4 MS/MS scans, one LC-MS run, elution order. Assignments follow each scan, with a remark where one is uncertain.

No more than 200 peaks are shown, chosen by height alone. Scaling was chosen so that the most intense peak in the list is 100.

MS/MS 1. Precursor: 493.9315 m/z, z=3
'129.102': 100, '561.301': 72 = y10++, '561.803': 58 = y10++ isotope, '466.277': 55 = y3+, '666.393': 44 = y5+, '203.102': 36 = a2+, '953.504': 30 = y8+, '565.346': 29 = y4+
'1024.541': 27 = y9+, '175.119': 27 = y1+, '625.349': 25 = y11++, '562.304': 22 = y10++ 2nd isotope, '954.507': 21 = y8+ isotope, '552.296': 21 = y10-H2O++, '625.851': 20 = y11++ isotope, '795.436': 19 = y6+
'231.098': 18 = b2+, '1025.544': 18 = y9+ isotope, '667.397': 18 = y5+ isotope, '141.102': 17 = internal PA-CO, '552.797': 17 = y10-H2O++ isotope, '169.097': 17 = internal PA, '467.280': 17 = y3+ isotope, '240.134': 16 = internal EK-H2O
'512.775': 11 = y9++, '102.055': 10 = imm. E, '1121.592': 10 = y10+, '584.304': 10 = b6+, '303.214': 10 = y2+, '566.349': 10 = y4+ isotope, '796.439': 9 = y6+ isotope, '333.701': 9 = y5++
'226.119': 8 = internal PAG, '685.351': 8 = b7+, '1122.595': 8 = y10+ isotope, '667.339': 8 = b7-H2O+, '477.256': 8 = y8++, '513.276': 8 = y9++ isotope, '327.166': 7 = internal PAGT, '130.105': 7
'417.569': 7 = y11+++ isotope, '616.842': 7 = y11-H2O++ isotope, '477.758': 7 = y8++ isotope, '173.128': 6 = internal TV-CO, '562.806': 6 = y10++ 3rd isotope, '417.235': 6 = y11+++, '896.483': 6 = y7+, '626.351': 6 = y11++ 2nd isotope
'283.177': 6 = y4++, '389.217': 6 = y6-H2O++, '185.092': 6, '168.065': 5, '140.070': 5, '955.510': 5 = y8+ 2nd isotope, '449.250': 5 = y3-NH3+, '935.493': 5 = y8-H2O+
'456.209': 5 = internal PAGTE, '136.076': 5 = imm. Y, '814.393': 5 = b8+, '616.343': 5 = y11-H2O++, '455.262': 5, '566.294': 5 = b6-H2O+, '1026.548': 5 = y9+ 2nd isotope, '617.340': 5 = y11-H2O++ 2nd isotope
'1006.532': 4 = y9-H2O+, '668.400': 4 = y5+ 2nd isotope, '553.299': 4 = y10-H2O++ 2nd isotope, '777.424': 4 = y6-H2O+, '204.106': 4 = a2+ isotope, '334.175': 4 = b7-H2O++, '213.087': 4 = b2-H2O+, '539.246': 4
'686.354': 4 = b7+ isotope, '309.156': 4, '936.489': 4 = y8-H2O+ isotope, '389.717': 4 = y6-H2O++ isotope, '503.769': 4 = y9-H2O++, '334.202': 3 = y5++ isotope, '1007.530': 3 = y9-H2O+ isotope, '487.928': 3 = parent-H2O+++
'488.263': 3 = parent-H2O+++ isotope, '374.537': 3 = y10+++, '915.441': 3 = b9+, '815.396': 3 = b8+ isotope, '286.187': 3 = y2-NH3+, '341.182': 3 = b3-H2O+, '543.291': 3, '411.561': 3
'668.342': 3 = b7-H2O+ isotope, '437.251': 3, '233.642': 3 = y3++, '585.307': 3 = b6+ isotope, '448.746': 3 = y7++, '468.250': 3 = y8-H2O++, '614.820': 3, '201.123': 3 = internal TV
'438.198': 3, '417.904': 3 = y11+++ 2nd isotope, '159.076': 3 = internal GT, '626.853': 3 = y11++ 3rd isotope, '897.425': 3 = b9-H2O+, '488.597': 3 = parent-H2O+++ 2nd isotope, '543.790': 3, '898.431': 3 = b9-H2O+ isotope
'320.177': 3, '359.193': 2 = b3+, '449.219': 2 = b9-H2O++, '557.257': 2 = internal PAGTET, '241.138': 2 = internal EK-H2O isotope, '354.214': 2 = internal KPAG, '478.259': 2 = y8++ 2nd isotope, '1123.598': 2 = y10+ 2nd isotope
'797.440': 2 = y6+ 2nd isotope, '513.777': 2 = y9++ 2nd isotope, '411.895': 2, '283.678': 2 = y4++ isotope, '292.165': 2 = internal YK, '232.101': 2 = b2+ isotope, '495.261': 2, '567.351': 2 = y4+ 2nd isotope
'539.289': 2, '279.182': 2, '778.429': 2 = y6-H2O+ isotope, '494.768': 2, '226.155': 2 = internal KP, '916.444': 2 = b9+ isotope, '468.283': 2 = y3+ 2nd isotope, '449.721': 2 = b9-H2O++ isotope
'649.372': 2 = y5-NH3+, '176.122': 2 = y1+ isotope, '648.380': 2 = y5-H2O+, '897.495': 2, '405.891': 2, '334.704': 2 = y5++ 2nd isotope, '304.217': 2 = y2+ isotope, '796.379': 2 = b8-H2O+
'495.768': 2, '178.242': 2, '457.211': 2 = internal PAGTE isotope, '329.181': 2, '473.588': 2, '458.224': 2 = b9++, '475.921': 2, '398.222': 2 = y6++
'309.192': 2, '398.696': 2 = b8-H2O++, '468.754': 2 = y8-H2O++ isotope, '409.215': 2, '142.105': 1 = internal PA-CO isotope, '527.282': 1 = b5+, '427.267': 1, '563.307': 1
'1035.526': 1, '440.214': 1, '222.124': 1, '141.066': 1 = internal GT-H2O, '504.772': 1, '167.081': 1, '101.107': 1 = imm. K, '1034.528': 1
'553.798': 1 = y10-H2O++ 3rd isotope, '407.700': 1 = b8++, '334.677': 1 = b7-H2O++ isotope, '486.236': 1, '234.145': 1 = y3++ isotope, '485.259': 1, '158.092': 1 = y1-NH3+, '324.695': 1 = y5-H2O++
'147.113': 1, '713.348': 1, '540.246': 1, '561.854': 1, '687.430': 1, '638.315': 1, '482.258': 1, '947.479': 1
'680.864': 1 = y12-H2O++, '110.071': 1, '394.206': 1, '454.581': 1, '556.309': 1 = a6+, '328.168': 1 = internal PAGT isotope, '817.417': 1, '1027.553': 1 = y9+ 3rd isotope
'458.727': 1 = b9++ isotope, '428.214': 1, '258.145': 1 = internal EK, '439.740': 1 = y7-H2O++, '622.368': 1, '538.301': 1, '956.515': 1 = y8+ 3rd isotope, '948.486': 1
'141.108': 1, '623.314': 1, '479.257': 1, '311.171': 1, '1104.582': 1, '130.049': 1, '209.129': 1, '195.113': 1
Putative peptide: TEKPAGTETVYKR
Confidence: 0.99

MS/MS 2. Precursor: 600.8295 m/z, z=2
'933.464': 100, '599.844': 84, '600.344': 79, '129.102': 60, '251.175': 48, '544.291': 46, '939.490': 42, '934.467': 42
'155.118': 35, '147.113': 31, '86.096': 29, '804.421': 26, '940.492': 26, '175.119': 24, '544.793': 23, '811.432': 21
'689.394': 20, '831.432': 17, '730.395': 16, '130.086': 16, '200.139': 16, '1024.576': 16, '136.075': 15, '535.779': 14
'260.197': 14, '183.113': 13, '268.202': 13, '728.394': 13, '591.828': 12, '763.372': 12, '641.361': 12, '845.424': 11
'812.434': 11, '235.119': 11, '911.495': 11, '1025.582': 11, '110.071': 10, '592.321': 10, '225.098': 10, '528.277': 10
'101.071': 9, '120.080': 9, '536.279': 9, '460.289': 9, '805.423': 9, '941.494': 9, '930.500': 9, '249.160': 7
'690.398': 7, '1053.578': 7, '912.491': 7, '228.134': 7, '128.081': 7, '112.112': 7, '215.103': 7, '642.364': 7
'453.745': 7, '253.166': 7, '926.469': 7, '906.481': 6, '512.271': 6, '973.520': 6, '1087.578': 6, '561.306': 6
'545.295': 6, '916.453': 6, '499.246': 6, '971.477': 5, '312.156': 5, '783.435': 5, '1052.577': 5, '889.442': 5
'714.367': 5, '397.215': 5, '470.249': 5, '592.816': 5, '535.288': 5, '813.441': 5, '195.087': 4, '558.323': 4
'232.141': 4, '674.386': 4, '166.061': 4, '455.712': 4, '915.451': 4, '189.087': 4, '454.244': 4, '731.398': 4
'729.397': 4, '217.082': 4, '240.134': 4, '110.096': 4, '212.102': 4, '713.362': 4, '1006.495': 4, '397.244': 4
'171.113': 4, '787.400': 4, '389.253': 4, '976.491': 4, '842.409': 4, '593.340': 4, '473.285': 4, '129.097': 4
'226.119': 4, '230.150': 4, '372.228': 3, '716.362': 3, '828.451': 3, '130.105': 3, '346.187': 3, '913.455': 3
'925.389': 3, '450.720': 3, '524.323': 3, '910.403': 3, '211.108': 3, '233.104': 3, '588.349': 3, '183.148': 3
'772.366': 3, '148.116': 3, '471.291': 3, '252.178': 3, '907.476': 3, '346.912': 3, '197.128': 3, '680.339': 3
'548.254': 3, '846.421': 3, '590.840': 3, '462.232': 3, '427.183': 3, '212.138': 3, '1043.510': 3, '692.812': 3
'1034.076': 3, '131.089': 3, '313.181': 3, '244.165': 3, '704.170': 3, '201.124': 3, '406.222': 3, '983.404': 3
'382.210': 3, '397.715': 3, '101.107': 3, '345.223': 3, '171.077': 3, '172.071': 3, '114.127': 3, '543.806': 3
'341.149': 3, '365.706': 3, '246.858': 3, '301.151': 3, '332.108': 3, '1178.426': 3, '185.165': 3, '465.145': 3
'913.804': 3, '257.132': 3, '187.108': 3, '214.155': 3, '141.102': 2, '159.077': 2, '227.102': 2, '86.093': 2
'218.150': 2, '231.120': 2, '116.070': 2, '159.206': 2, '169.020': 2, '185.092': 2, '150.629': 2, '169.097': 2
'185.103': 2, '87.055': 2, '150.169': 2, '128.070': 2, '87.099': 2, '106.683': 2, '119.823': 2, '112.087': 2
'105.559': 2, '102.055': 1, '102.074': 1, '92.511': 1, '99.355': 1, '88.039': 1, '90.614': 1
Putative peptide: no peptide assigned

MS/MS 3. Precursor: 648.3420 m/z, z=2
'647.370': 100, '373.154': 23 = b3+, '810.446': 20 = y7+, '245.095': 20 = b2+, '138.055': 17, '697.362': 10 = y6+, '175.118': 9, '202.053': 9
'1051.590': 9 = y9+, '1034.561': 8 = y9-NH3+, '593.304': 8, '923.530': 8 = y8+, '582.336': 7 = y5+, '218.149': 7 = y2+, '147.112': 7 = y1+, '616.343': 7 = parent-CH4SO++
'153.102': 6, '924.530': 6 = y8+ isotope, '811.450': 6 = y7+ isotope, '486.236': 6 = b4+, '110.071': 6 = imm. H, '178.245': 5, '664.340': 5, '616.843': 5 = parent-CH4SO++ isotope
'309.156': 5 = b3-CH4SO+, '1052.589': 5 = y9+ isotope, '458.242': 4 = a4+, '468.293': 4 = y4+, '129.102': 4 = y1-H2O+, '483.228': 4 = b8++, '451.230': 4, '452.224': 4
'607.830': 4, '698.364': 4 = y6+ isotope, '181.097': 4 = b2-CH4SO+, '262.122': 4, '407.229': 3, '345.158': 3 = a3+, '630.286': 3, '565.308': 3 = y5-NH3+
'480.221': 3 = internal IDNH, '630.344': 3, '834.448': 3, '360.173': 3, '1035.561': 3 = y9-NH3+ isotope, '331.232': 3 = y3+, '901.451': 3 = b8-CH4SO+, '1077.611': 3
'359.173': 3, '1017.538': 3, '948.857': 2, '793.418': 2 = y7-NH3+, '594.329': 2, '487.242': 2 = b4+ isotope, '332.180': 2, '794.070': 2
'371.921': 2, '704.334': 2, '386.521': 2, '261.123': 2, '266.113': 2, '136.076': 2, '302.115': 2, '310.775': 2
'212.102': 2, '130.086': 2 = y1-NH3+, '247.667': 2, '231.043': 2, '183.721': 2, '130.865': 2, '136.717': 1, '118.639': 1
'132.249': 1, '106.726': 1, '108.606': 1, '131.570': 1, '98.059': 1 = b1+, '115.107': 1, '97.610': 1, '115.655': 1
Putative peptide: (+26)-AM(ox)QIIDNHLAK
Confidence: 0.90

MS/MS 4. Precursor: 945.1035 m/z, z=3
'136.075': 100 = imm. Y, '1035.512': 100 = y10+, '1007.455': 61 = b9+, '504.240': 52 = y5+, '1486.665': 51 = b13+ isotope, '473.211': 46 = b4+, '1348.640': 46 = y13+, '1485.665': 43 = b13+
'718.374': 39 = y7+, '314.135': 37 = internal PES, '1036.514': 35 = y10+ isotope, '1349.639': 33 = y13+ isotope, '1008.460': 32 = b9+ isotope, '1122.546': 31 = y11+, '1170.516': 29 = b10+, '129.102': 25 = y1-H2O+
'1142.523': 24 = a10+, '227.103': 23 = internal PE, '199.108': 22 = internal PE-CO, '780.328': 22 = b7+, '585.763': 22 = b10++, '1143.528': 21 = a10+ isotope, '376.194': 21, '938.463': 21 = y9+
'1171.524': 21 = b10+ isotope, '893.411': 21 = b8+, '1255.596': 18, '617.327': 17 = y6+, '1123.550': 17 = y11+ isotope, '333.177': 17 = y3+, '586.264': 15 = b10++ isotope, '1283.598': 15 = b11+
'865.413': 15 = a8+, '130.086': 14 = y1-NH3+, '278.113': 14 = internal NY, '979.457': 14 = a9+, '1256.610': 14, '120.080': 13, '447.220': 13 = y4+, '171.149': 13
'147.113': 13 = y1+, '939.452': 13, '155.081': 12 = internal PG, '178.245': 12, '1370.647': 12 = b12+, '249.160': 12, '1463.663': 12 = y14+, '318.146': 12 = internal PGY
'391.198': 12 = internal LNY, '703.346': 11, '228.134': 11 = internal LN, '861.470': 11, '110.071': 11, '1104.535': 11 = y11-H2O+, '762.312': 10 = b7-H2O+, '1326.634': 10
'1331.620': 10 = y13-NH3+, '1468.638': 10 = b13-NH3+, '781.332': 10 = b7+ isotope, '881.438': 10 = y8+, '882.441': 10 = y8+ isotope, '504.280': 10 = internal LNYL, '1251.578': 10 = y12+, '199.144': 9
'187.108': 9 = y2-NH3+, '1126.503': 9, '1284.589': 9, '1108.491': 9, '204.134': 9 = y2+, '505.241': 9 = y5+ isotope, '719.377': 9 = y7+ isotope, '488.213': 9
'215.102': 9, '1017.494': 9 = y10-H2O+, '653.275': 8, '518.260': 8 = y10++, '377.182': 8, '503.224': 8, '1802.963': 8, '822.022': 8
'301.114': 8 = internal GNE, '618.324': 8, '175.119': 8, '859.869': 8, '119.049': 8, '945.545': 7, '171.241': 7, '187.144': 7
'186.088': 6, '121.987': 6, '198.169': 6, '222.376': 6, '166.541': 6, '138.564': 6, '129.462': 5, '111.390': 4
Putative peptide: NSRN(deam)GYSLNYLSDPESPGYTLGNEGK
Confidence: 0.90
Alternative assignments: N(deam)SRNGYSLNYLSDPESPGYTLGNEGK (0.10)

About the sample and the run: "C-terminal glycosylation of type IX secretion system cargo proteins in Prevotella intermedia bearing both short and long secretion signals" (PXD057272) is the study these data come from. Sampled organism(s): Prevotella intermedia ATCC 25611 = DSM 20706. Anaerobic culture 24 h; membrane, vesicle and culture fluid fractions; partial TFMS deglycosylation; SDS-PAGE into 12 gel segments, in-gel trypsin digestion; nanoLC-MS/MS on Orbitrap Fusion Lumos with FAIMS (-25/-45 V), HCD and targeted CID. The proteins were cleaved with trypsin. Measurements were performed with Orbitrap Fusion Lumos as the instrument.